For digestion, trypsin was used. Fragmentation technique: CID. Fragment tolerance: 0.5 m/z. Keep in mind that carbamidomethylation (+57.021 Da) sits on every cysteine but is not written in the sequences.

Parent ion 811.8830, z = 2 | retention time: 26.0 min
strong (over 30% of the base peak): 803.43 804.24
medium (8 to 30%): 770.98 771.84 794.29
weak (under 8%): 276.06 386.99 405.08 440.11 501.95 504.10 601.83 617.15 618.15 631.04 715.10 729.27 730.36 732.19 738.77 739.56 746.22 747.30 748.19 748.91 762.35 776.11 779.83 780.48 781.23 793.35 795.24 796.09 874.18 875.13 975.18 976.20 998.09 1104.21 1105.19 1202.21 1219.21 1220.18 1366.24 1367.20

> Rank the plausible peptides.
QKM(+15.99)DETGAELVEEK
Assignment confidence: 99%

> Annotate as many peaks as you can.
405.08 y3, 501.95 b4-NH3, 617.15 y5, 618.15 y5 iso1, 874.18 y8, 975.18 y9, 1104.21 y10, 1105.19 y10 iso1

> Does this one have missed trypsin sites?
Yes, 1; the enzyme did not cut after K2.

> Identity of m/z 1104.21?
It is y10 at m/z 1104.21: the last 10 residues (ETGAELVEEK), charge 1+.